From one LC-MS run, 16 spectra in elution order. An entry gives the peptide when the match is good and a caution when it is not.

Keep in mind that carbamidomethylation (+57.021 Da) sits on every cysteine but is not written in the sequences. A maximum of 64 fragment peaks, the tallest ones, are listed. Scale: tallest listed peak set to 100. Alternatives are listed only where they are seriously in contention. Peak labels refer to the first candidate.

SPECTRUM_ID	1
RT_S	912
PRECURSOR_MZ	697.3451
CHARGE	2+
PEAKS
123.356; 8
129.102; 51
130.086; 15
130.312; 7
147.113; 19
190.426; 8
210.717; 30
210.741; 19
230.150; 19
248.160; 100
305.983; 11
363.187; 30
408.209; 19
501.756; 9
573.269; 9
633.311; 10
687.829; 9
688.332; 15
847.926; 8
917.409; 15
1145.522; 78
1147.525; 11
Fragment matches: y1 +K 147.11; y2 +T 248.16; y3 +D 363.19; b7 917.41; b9 +ID 1145.52; b9++ 573.27; y1-H2O 129.10; y1-NH3 130.09; y2-H2O 230.15; p-NH3++ 688.33
Likeliest peptide: RMKEEENIDTK picked at isotope +1 (confidence 90%)

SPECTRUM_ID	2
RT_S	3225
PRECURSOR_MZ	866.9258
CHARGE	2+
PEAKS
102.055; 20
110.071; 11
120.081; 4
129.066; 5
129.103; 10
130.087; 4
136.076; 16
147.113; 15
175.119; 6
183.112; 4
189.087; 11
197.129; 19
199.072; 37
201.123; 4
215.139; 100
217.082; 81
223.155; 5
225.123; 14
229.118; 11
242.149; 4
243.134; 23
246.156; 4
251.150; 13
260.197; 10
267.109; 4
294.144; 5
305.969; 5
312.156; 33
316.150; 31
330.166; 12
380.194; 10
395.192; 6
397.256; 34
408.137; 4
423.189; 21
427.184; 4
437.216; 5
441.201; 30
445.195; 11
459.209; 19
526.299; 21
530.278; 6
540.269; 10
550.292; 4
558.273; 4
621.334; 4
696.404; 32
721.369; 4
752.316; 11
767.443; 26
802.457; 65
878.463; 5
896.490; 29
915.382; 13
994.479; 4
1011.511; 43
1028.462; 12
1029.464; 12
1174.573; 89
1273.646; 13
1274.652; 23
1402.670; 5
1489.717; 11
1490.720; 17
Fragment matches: y1 +K 147.11; y2 +I 260.20; y3 +H 397.26; y4 +E 526.30; y6 +GI 696.40; y7 +A 767.44; y8 +E 896.49; y9 +D 1011.51; y10 +Y 1174.57; y11 +V 1273.65; y13 +SE 1489.72; b2 +EI 243.13; b3 +S 330.17; b4 +E 459.21; b5 +V 558.27; y1-H2O 129.10; y1-NH3 130.09; y9-NH3 994.48; b2-H2O 225.12; b3-H2O 312.16; b4-H2O 441.20; b5-H2O 540.27; a1 102.06; a2 215.14; int(AG) 129.07; int(IS-H2O) 183.11; int(SE-CO) 189.09; int(SE-H2O) 199.07; int(IS) 201.12; int(SE) 217.08; int(HI-CO) 223.16; int(EV) 229.12; int(AGI) 242.15; int(HI) 251.15; int(EH) 267.11; int(SEV) 316.15; int(IEH) 380.19; int(GIEH) 437.22; imm. H 110.07; imm. Y 136.08; y11 isotope 1274.65; y13 isotope 1490.72
Likeliest peptide: EISEVYDEAGIEHIK picked at isotope +1 (confidence 99%)

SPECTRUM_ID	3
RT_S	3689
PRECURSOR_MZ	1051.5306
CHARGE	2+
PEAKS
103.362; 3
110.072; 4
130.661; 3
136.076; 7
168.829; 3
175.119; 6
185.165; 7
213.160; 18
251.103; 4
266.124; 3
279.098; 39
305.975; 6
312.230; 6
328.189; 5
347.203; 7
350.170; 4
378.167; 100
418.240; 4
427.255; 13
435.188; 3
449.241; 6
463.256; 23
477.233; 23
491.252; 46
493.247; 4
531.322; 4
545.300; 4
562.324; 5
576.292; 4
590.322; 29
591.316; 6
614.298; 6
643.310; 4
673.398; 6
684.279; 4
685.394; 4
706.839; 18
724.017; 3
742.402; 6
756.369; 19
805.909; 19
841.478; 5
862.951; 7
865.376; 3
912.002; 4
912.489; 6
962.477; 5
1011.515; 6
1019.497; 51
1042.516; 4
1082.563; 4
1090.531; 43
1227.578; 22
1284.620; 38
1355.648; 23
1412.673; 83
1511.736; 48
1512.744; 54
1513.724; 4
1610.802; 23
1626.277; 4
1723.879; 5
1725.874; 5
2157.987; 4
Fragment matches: y1 +R 175.12; y3 +TA 347.20; y4 +A 418.24; y5 +L 531.32; y7 +AA 673.40; y9 +CE 962.48; y10 +G 1019.50; y11 +A 1090.53; y12 +H 1227.58; y12++ 614.30; y13 +G 1284.62; y14 +A 1355.65; y15 +G 1412.67; y15++ 706.84; y16 +V 1511.74; y16++ 756.37; y17 +V 1610.80; y17++ 805.91; y18 +I 1723.88; b2 +YD 279.10; b3 +V 378.17; b4 +I 491.25; b5 +V 590.32; b10 1011.52; b11 +A 1082.56; a2 251.10; a3 350.17; a4 463.26; a5 562.32; p-NH3++ 1042.52; int(VI-CO) 185.17; int(VI) 213.16; int(AGH) 266.12; int(VIV) 312.23; int(DVI) 328.19; int(DVIV) 427.26; imm. H 110.07; imm. Y 136.08; y16 isotope 1512.74
Likeliest peptide: YDVIVVGAGHAGCEAALATAR picked at isotope +1 (confidence 99%)

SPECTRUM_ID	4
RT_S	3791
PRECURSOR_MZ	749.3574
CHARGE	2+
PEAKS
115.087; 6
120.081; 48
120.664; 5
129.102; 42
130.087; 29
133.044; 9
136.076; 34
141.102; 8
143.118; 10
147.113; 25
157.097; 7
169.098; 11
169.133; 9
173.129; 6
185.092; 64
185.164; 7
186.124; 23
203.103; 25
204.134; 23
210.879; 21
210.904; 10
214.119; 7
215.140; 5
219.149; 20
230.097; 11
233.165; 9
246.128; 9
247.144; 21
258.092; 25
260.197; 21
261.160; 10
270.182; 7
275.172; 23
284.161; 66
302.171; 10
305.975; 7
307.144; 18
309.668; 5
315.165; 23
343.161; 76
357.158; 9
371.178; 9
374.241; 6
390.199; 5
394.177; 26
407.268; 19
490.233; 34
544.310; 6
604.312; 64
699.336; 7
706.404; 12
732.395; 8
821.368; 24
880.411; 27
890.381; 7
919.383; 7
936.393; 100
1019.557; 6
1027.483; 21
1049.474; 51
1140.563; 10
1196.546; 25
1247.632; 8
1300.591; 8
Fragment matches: y1 +K 147.11; y2 +G 204.13; y3 +A 275.17; y4 +V 374.24; y8 880.41; y9 +F 1027.48; y10 +L 1140.56; y11 +C 1300.59; y12++ +P 699.34; b3 +VPC 357.16; y1-H2O 129.10; y1-NH3 130.09; y2-H2O 186.12; a2 169.13; int(DVAG) 343.16; imm. F 120.08; imm. C(cam) 133.04; imm. Y 136.08
Likeliest peptide: VPCLFYNNDVAGK picked at isotope +1 (confidence 90%)

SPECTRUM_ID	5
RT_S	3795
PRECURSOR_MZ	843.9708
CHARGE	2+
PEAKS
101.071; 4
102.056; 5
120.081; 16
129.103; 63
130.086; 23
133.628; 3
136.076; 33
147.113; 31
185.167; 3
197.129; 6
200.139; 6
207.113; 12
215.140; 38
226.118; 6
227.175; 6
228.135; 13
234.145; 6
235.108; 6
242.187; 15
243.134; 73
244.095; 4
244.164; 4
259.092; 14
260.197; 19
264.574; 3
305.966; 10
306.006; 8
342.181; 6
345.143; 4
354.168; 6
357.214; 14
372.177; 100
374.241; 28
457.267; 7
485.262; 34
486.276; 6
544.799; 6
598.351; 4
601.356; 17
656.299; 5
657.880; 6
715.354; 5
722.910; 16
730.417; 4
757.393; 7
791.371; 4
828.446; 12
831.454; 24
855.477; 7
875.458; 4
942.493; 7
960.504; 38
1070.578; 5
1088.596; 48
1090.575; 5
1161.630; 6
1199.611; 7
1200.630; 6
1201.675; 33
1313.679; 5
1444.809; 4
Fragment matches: y1 +K 147.11; y2 +L 260.20; y3 +N 374.24; y5 +NI 601.36; y6 +E 730.42; y7 +T 831.45; y8 +E 960.50; y9 +K 1088.60; y9++ 544.80; y10 +L 1201.68; y11++ +I 657.88; b2 +LE 243.13; b3 +E 372.18; b4 +I 485.26; b5 +L 598.35; b7 +KE 855.48; b10 +TEN 1199.61; y1-H2O 129.10; y1-NH3 130.09; y2-H2O 242.19; y3-NH3 357.21; y8-H2O 942.49; y9-H2O 1070.58; b3-H2O 354.17; a2 215.14; a4 457.27; int(NI-CO) 200.14; int(IL) 227.18; int(NI) 228.14; int(EN) 244.10; int(EE) 259.09; int(TEN) 345.14; imm. E 102.06
Likeliest peptide: LEEILKETENINLK picked at isotope +1 (confidence 99%)

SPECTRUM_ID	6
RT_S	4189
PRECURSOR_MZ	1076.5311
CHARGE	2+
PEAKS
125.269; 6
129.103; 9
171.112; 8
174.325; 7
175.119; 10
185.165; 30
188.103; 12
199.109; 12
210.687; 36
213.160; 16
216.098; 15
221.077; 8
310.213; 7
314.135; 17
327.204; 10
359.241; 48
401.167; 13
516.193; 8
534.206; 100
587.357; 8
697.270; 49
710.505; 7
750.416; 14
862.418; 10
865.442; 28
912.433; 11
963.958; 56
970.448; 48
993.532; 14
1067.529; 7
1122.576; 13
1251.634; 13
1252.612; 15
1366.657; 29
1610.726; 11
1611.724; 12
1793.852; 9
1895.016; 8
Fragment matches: y1 +R 175.12; y3 +AL 359.24; y5 +LD 587.36; y6 +Y 750.42; y7 +D 865.44; y8 +K 993.53; y9 +E 1122.58; y10 +E 1251.63; y11 +D 1366.66; y13 +DE 1610.73; y14++ +L 862.42; b2 +IV 213.16; b3 +N 327.20; a2 185.17; p-NH3++ 1067.53; y13 isotope 1611.72
Likeliest peptide: IVNTLDEDEEKDYLDALR picked at isotope +1 (confidence 98%)

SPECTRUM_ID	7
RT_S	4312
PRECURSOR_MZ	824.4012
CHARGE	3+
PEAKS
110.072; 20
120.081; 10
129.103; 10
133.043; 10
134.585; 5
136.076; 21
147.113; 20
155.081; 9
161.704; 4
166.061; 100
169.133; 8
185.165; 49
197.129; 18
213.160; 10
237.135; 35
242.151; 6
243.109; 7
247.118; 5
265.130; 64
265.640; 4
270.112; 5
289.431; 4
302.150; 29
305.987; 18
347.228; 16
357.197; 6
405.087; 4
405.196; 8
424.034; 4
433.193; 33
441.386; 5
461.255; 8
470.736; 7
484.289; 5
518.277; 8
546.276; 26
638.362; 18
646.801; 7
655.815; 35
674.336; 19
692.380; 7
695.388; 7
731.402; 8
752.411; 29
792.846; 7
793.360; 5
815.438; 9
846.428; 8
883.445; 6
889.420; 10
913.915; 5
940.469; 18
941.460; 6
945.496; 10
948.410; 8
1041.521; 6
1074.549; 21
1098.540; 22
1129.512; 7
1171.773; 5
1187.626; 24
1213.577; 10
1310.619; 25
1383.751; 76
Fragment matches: y1 +K 147.11; y3 +SI 347.23; y4 +H 484.29; y6 +PG 638.36; y7 +G 695.39; y8 +G 752.41; y9 +M 883.45; y10 +G 940.47; y10++ 470.74; y11 +T 1041.52; y12 +G 1098.54; y13 +N(+0.98) 1213.58; y14 +P 1310.62; y14++ 655.82; y17++ +GGC 792.85; y23++ 1129.51; b2 +VI 213.16; y1-H2O 129.10; y14-H2O++ 646.80; a2 185.17; int(QGG) 243.11; int(PGF) 302.15; int(PGFM) 433.19; int(PGFMI) 546.28; int(PGFMIQ) 674.34; imm. H 110.07; imm. F 120.08; imm. C(cam) 133.04
Likeliest peptide: VIPGFMIQGGCPN(+0.98)GTGMGGPGHSIK picked at isotope +1 (confidence 90%)

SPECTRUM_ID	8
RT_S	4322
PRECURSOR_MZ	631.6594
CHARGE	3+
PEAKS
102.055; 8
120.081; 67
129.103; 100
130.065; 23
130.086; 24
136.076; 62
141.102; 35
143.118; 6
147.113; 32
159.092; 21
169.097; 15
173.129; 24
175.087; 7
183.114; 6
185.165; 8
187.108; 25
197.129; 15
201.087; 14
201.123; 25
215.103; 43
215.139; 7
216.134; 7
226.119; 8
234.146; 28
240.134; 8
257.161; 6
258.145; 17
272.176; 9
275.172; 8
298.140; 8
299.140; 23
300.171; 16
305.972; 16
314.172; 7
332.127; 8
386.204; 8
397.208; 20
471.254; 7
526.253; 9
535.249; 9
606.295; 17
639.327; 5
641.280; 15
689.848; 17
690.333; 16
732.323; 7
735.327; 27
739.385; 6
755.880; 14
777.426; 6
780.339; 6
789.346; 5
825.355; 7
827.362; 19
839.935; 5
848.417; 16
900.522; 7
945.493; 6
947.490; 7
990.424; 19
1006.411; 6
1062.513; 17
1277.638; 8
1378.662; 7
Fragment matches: y1 +K 147.11; y2 +Q 275.17; y4 +ME 535.25; y5 +A 606.30; y6 +E 735.33; y7 +I 848.42; y8 +V 947.49; y9 +D 1062.51; y11 +SK 1277.64; y11++ 639.33; y12++ +T 689.85; y13++ +V 739.39; b2 +VD 215.10; b3 +V 314.17; b9 945.49; y1-H2O 129.10; y1-NH3 130.09; y2-H2O 257.16; y2-NH3 258.15; y3-H2O 386.20; b4-H2O 397.21; a2 187.11; int(EAM) 332.13; imm. E 102.06
Likeliest peptide: VDVTVTSKDVIEAMEQK picked at isotope +1 (confidence 99%)

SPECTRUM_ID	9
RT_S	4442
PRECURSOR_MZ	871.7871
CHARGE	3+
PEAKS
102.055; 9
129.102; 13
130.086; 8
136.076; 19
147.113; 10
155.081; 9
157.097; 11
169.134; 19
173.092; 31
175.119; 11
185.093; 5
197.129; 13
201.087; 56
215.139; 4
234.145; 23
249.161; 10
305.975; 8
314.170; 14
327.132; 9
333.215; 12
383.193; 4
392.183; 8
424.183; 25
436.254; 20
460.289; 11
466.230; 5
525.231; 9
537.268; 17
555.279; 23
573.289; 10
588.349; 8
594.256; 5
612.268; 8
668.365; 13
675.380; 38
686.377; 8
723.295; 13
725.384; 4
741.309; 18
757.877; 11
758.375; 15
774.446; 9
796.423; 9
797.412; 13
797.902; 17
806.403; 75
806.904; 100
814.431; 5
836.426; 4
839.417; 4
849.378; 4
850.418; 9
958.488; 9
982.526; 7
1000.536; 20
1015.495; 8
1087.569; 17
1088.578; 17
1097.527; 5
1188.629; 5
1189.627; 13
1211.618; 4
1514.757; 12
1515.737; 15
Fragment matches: y1 +R 175.12; y4 +ATL 460.29; y5 +Q 588.35; y6 +S 675.38; y7 +V 774.45; y8++ +P 436.25; y10 +SE 1087.57; y11 +T 1188.63; y15 1514.76; y15++ 757.88; y16++ +P 806.40; b6 573.29; b7 +I 686.38; b9 +GA 814.43; b11 +VS 1000.54; b4-H2O 383.19; b6-H2O 555.28; b7-H2O 668.37; b8-H2O 725.38; b9-H2O 796.42; b11-H2O 982.53; a1 102.06; int(PGGD) 327.13; int(PPGGD) 424.18; int(PPGGDT) 525.23; y15++ isotope 758.38; y16++ isotope 806.90; y10 isotope 1088.58; y11 isotope 1189.63
Likeliest peptide: EGTLTAIGAVSPPGGDTSEPVSQATLR picked at isotope +2 (confidence 90%)

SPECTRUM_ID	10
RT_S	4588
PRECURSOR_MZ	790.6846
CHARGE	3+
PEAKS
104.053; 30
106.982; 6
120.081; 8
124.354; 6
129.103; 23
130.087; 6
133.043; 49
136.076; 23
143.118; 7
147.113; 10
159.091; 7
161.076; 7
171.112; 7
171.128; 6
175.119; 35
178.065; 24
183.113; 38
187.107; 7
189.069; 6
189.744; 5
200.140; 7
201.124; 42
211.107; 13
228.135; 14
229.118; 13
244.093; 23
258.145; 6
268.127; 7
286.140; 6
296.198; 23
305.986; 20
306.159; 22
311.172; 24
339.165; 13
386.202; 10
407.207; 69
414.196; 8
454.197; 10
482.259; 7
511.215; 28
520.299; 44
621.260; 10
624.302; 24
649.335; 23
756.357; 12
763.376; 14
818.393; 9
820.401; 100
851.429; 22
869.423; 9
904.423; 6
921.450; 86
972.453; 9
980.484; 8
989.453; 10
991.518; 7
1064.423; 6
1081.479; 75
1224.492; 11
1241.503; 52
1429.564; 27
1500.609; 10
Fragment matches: y1 +R 175.12; y2 +M 306.16; y3 +T 407.21; y4 +I 520.30; y5 +E 649.34; y6 +N 763.38; y7 +G 820.40; y8 +T 921.45; y9 +C 1081.48; y10 +C 1241.50; y10++ 621.26; y12 +GM 1429.56; y13 +A 1500.61; b2 +EV 229.12; b3 +G 286.14; b8 756.36; b9 +L 869.42; y8-NH3 904.42; y10-NH3 1224.49; b2-H2O 211.11; b3-H2O 268.13; b4-H2O 339.17; b5-H2O 454.20; b6-H2O 511.22; b7-H2O 624.30; b9-H2O 851.43; b11-NH3 980.48; a2 201.12; a3 258.15; int(GI-CO) 143.12; int(GM-CO) 161.08; int(GI) 171.11; int(GM) 189.07; int(IN-CO) 200.14; int(IN) 228.14; int(NE) 244.09; int(GNEI) 414.20; imm. M 104.05; imm. C(cam) 133.04
Likeliest peptide: EVGADGINLAGMCCTGNEITMR picked at isotope +1 (confidence 99%)

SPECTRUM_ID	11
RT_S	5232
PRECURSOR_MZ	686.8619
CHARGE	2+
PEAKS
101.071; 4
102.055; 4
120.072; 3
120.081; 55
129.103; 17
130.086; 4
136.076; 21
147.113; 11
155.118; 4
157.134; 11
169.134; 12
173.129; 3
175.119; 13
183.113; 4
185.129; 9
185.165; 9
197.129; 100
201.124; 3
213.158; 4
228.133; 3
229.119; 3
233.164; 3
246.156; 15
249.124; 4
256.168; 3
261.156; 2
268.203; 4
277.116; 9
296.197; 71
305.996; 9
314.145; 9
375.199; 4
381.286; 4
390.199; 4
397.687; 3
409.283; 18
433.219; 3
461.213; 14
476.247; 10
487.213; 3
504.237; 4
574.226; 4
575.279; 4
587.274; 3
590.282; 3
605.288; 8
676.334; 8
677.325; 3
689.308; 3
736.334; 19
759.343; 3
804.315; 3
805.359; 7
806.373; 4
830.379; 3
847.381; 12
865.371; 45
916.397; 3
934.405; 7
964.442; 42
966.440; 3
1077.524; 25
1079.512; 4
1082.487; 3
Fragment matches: y1 +R 175.12; y2 +A 246.16; y3 +E 375.20; y4 +T 476.25; y5 +E 605.29; y6 +M 736.33; y7 +E 865.37; y8 +V 964.44; y9 +L 1077.52; b2 +(+26.02)-IG 197.13; b3 +V 296.20; b4 +L 409.28; y5-H2O 587.27; a2 169.13; a3 268.20; a4 381.29; int(VL-CO) 185.17; int(VE-CO) 201.12; int(VL) 213.16; int(VE) 229.12; imm. E 102.06
Likeliest peptide: (+26.02)-IGVLVEMETEAR (confidence 85%)

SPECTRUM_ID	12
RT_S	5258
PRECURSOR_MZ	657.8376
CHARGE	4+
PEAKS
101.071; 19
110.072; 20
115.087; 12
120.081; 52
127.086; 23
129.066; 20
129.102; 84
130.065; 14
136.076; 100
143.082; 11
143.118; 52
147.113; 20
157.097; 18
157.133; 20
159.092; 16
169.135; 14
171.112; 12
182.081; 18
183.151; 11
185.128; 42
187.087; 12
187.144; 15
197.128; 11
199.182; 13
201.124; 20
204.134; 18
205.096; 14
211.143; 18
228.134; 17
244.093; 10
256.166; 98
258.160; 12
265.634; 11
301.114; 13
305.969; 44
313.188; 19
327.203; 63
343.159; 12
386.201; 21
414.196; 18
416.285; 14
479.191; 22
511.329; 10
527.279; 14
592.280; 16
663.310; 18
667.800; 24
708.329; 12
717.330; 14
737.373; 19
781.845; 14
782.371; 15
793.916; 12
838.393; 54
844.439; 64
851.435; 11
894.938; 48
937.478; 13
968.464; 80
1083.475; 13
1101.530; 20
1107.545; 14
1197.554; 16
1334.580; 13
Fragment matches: y1 +K 147.11; y2 +G 204.13; y4 +CD 479.19; y5 +L 592.28; y6 +A 663.31; y9 +PAH 968.46; y10 +D 1083.48; y12 +HN 1334.58; y12++ 667.80; y13++ +V 717.33; y14++ +E 781.85; y15++ +I 838.39; y16++ +I 894.94; y21++ 1101.53; b2 +AA 143.08; b3 +I 256.17; b4 +A 327.20; y1-H2O 129.10; y7-H2O 782.37; y13-H2O++ 708.33; a2 115.09; int(AVG) 228.13; int(GAD) 244.09; int(GADG) 301.11; int(VGAD) 343.16; imm. H 110.07
Likeliest peptide: AAIAVGADGLIIEVHNDPAHALCDGK picked at isotope +1 (confidence 99%)

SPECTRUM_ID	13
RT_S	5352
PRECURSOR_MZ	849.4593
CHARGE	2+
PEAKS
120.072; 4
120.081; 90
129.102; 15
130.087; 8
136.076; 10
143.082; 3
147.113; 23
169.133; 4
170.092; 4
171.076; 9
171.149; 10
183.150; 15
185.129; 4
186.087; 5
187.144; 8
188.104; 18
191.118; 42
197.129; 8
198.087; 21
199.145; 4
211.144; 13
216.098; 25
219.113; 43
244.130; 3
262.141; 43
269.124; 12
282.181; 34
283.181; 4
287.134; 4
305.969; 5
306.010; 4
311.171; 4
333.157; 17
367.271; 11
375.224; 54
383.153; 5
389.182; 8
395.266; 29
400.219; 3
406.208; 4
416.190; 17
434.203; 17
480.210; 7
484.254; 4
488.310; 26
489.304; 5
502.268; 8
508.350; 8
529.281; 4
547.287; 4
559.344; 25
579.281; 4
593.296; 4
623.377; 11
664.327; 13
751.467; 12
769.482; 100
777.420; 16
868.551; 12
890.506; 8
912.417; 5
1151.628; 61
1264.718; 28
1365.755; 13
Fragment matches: y1 +K 147.11; y2 +D 262.14; y3 +I 375.22; y4 +I 488.31; y5 +A 559.34; y7 +PI 769.48; y8 +V 868.55; y11 +N(-17.03)GE 1151.63; y12 +L 1264.72; y13 +T 1365.76; b2 +FA 219.11; b3 +N 333.16; b4 +T 434.20; b5 +L 547.29; y1-H2O 129.10; y1-NH3 130.09; y2-H2O 244.13; y7-H2O 751.47; b4-H2O 416.19; b5-H2O 529.28; b9-NH3 912.42; a2 191.12; a4 406.21; int(VP-CO) 169.13; int(PI-CO) 183.15; int(IA) 185.13; int(AN) 186.09; int(NT-CO) 188.10; int(VP) 197.13; int(NT-H2O) 198.09; int(PI) 211.14; int(NT) 216.10; int(ANT-H2O) 269.12; int(PIA) 282.18; int(ANT) 287.13; int(PIAI) 395.27; int(ANTL) 400.22; int(PIAII) 508.35; int(PIAIID) 623.38; imm. F 120.08
Likeliest peptide: FANTLN(-17.03)GEVPIAIIDK (confidence 70%)

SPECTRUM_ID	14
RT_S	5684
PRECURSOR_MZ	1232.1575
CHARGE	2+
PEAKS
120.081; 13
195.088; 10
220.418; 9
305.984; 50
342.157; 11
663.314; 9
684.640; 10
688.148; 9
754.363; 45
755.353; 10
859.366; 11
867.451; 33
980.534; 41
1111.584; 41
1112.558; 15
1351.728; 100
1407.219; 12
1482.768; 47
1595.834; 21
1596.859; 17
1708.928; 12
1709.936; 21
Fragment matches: y15 1351.73; y16 +M 1482.77; y17 +I 1595.83; y18 +L 1708.93; b2 +GH 195.09; b3 +F 342.16; b8 754.36; b9 +L 867.45; b10 +I 980.53; b11 +M 1111.58; imm. F 120.08; y18 isotope 1709.94
Likeliest peptide: GHFGAGNILIMPAVEGTGVIAGGPAR picked at isotope +1 (confidence 60%)

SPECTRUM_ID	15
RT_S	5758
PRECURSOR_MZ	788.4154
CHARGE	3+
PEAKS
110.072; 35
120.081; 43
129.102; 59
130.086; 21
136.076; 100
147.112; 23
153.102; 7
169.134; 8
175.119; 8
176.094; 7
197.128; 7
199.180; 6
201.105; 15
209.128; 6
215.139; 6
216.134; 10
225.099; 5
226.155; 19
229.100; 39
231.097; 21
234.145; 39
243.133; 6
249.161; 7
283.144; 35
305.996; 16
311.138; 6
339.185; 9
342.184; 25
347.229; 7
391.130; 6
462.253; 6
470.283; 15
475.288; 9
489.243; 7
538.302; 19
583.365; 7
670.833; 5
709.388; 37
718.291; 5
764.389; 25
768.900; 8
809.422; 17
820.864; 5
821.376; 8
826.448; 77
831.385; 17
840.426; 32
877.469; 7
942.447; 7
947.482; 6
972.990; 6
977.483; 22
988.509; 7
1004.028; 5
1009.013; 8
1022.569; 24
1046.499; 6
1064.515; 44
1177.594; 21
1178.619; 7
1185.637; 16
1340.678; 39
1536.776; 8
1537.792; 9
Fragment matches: y1 +K 147.11; y2 +S 234.15; y3 +L 347.23; y5 +GA 475.29; y7 +SF 709.39; y8 +M 840.43; y9 +H 977.48; y9++ 489.24; y10 +S 1064.52; y11 +I 1177.59; y12 +Y 1340.68; y12++ 670.83; y14 +PV 1536.78; y14++ 768.90; b2 +KP 226.16; b4 +MI 470.28; b5 +I 583.37; b7 +EN 826.45; b8++ +P 462.25; b9 +V 1022.57; b10 +Y 1185.64; b17++ 972.99; y1-H2O 129.10; y1-NH3 130.09; y2-H2O 216.13; y10-H2O 1046.50; b2-NH3 209.13; b3-H2O 339.19; b7-NH3 809.42; int(PV-CO) 169.13; int(PV) 197.13; int(PM-CO) 201.11; int(IE-CO) 215.14; int(SH) 225.10; int(PM) 229.10; int(IE) 243.13; int(PMI) 342.18; imm. H 110.07; imm. F 120.08; imm. Y 136.08; y14 isotope 1537.79
Likeliest peptide: KPMIIENPVYISHMSFGALSK picked at isotope +1 (confidence 99%)

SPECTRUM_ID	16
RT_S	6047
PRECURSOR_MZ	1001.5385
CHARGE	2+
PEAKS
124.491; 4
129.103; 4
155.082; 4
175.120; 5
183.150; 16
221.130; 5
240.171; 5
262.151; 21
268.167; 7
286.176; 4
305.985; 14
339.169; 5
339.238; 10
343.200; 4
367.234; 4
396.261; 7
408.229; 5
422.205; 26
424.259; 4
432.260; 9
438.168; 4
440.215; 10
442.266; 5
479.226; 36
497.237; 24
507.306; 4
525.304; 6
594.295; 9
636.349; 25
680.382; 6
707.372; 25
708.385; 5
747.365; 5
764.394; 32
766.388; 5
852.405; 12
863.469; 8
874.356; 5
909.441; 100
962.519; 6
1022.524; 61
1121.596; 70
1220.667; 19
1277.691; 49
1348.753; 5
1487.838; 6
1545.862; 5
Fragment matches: y1 +R 175.12; y2 +S 262.15; y4 +GI 432.26; y6 +GF 636.35; y8 +SE 852.41; y9 +G 909.44; y10 +I 1022.52; y11 +V 1121.60; y12 +V 1220.67; y13 +G 1277.69; y15 +PL 1487.84; y7-H2O 747.37; b3-NH3 339.17; b4-NH3 440.22; b5-NH3 497.24; b6-NH3 594.30; b7-NH3 707.37; b8-NH3 764.39; b9-NH3 863.47; b10-NH3 962.52; int(GP) 155.08; int(GPL) 268.17; int(PLGV) 367.23
Likeliest peptide: QNLTGPLGVVIGSEGFGISR picked at isotope +1 (confidence 65%); alternatively Q(+0.98)NLTGPLGVVIGSEGFGISR (confidence 20%); alternatively QN(+0.98)LTGPLGVVIGSEGFGISR (confidence 15%)
Deamidation and a 13C precursor both add about 1 Da.

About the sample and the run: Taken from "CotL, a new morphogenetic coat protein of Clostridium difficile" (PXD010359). Sample source (organism): Clostridioides difficile 630. The digestion used trypsin. Setup: Q Exactive HF, HCD.